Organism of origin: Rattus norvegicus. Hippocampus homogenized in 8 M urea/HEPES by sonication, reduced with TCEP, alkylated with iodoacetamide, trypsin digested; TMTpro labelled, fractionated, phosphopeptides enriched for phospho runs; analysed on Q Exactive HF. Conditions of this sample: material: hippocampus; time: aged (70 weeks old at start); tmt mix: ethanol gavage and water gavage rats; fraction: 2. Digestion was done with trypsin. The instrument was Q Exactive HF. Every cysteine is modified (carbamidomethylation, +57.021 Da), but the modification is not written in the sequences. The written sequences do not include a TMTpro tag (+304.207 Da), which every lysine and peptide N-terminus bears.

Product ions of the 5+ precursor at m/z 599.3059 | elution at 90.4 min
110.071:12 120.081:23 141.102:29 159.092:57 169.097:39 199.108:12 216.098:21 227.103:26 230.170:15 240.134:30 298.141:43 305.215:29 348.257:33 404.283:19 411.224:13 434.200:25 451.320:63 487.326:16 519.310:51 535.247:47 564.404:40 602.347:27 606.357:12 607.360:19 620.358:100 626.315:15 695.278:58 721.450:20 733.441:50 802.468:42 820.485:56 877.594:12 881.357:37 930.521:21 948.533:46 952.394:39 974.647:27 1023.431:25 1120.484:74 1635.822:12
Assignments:
434.200	y4
535.247	y5 +T
695.278	y6 +C
881.357	y7 +W
952.394	y8 +A
1023.431	y9 +A
1120.484	y10 +P
404.283	b1 +V
519.310	b2 +D
620.358	b3 +T
733.441	b4 +L
948.533	b6 +SQ
602.347	b3-H2O
802.468	b5-H2O
930.521	b6-H2O
141.102	PA-CO internal
169.097	PA internal
199.108	PE-CO internal
216.098	SQ internal
227.103	PE internal
240.134	PAA internal
298.141	PEA internal
411.224	PEAL internal
626.315	PEALSQ internal
159.092	W immonium
305.215	intact tag
Plausible peptides: {"VDTLSQPEALSQISVPAAWCTSGRD": 0.99}
PTMs: only the fixed ones
Monoisotopic mass: 2991.4932 Da
Mass error: -0.0 ppm
Source protein: N-terminal EF-hand calcium-binding protein 2 (Necab2, F1LQY6)
Protein positions: 365-389
Protein's organism: Rattus norvegicus
Residues the ladder does not order: S5-Q6, P7-V15, S22-D25